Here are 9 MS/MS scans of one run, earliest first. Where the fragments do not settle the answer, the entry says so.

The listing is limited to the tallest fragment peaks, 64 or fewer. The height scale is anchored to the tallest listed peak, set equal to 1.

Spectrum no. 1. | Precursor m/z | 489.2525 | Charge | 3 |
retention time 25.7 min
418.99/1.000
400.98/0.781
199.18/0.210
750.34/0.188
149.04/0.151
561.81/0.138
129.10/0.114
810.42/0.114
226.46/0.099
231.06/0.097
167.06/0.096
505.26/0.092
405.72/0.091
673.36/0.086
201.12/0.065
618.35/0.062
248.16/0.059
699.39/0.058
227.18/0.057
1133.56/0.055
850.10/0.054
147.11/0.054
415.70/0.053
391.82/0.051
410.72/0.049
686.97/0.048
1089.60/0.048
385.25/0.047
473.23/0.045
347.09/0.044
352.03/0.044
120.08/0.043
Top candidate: DDLLAQHELQQR
Assignment confidence: good, 90%
Next best: none found
Annotation:
561.81: y9^2
810.42: y6
231.06: b2
505.26: y8^2
405.72: y6^2
673.36: y5
618.35: y10^2

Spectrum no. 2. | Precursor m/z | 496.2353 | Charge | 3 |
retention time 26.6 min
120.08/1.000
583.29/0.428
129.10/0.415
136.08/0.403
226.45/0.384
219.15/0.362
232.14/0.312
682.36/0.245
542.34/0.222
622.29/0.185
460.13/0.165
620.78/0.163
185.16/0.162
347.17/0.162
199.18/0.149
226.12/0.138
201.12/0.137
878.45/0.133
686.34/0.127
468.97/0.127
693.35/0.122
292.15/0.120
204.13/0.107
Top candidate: VFNDDDVVHVDGR
Assignment confidence: good, 90%
Next best: none found
Annotation:
120.08: F immonium
583.29: y5
219.15: a2
232.14: y2
682.36: y6
460.13: internal NDDD
620.78: y11^2
347.17: y3
878.45: y8-H2O
292.15: y5^2

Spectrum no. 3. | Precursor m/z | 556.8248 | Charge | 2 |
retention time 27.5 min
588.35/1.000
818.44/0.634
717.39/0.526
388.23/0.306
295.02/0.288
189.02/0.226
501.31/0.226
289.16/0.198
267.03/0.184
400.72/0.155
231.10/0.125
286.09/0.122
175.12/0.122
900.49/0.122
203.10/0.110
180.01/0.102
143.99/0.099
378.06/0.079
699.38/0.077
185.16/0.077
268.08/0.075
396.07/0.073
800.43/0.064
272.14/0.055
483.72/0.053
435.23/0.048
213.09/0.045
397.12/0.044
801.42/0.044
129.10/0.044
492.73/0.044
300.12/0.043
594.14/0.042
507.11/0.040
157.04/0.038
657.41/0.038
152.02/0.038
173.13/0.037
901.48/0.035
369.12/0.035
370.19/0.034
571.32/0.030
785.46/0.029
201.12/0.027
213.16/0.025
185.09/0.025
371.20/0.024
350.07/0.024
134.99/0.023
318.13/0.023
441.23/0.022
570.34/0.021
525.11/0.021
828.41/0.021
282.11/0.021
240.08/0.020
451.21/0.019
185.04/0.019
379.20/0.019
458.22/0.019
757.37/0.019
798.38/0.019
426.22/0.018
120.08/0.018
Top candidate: VIDGAVAAVAAR
Assignment confidence: fair, 80%
Next best: VIDGAVAVAAAR (speculative, 5%)
Annotation under the best match:
175.12: y1
900.49: y10
185.16: a2
657.41: y7
785.46: y9
213.16: b2

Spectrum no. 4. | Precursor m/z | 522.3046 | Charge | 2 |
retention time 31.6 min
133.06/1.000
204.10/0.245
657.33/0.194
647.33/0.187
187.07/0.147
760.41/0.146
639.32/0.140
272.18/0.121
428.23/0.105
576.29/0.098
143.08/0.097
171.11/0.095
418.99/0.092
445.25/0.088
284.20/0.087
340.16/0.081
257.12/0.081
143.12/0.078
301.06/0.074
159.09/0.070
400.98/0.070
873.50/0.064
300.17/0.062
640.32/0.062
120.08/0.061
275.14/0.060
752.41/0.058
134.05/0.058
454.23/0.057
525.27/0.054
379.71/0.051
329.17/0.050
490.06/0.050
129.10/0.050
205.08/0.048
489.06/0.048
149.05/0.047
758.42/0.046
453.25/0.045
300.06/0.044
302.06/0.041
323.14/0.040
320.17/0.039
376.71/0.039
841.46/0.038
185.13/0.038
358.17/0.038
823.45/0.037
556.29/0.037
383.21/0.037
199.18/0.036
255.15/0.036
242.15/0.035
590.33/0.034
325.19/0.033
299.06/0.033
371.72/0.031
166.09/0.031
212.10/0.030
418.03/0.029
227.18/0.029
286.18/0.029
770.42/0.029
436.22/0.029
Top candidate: AVILAMGAAAR
Assignment confidence: firm, 99%
Next best: none found
Annotation:
647.33: y7
760.41: y8
428.23: y5-NH3
576.29: y6
171.11: b2
445.25: y5
284.20: b3
143.12: a2
873.50: y9
300.17: y3-NH3

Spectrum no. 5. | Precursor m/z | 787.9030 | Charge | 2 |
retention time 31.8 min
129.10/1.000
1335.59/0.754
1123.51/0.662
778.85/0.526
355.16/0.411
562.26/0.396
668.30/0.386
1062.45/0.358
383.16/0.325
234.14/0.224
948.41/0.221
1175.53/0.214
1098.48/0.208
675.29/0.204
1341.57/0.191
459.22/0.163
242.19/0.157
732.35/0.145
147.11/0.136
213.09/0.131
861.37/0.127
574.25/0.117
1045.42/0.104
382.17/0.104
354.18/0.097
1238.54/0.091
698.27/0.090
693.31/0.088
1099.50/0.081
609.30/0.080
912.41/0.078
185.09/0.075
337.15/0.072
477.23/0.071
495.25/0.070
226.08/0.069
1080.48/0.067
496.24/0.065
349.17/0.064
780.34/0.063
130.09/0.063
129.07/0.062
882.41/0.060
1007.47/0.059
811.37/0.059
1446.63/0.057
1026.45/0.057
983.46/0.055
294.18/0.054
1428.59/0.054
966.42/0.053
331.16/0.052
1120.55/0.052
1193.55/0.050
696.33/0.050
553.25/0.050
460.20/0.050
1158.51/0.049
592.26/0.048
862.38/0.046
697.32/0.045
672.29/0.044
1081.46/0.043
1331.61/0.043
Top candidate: LGGQVLNLSGTDDASK
Assignment confidence: good, 90%
Next best: none found
Annotation:
129.10: y1-H2O
234.14: y2
675.29: y7-H2O
147.11: y1
693.31: y7
780.34: y8
130.09: y1-NH3
1007.47: y10
1120.55: y11

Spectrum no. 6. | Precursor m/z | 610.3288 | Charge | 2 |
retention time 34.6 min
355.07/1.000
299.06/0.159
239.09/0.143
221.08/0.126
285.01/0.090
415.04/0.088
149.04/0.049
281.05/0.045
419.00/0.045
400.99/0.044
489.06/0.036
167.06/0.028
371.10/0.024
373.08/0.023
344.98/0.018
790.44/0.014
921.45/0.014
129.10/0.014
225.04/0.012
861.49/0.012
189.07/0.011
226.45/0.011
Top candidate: GMVAAGPVNYLK
Assignment confidence: good, 90%
Next best: none found
Annotation:
790.44: y7
129.10: y1-H2O
861.49: y8
189.07: b2

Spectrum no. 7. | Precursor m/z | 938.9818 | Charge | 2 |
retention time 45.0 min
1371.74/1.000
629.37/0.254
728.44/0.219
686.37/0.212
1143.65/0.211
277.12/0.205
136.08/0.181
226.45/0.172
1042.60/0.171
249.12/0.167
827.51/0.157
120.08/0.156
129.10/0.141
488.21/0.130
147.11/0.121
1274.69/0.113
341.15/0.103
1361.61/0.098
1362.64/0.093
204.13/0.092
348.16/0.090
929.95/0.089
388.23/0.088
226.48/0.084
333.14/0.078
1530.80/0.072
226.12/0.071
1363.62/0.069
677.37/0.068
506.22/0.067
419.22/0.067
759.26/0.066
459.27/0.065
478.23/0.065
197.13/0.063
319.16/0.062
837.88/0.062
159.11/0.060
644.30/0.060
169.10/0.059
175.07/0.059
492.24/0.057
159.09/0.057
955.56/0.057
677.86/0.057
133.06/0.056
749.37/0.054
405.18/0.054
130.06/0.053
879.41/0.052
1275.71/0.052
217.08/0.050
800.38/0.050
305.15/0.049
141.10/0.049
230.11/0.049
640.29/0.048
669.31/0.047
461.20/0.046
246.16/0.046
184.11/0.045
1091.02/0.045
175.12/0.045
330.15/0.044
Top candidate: FEAGTPMTSQVVGLAAAAR
Assignment confidence: firm, 99%
Next best: none found
Annotation:
1371.74: y14
629.37: y7
728.44: y8
686.37: y14^2
1143.65: y12
277.12: b2
1042.60: y11
249.12: a2
827.51: y9
120.08: F immonium
488.21: b5-H2O
1274.69: y13
348.16: b3
388.23: y4
677.37: y14-H2O^2
506.22: b5
459.27: y5
478.23: a5
955.56: y10
677.86: y14-NH3^2
405.18: b4
230.11: internal AGT
246.16: y2
175.12: y1
330.15: b3-H2O

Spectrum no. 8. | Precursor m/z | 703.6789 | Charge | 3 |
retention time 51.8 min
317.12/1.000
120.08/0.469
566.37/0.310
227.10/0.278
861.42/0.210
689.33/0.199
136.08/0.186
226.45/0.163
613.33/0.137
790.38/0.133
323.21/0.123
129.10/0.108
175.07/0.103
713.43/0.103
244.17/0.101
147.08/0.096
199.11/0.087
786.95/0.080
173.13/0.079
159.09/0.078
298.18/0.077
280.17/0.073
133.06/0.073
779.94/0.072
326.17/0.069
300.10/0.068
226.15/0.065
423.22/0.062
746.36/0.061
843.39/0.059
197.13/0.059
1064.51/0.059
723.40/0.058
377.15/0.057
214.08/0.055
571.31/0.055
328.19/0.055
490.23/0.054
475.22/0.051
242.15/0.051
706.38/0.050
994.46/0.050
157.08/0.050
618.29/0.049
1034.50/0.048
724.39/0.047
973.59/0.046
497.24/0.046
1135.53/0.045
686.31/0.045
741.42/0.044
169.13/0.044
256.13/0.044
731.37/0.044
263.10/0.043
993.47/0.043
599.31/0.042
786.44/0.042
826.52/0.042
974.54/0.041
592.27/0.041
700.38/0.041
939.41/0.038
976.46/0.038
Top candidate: IQGGFLDFDAAIATPDQMAK
Assignment confidence: good, 90%
Next best: none found
Annotation:
120.08: F immonium
861.42: y8
689.33: y6
790.38: y7
129.10: y1-H2O
843.39: y8-H2O
1064.51: b10
242.15: b2
994.46: b9 isotope
1135.53: b11
731.37: b7
993.47: b9
592.27: y5

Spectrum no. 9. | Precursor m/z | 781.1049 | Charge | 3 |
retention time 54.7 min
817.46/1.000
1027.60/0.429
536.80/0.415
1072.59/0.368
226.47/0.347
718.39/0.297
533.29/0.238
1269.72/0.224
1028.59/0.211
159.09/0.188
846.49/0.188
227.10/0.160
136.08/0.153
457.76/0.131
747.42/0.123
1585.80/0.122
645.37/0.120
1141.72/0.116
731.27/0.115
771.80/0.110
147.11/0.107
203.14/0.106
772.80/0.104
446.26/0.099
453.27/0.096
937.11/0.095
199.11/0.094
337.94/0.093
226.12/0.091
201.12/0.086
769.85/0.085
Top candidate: [-17.0265]-QVLSHGLVPIIEPEVTISIADK
Assignment confidence: good, 90%
Next best: none found
Annotation:
817.46: b8
1027.60: b10
536.80: y10^2
1072.59: y10
718.39: b7
533.29: y5
1269.72: b12
846.49: y8
227.10: internal EP
457.76: b9^2
747.42: y7
147.11: y1
446.26: y4
199.11: internal EP-CO
201.12: internal LS

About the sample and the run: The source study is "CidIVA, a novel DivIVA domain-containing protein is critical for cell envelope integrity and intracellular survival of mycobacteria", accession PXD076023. Conditions of this sample: organism: Mycobacterium smegmatis; material: cell lysate immunoprecipitate; treatment: anti-FLAG pull-down; time: 12 h growth. The proteins underwent trypsin digestion. Note that the data were acquired on orbitrap with HCD fragmentation.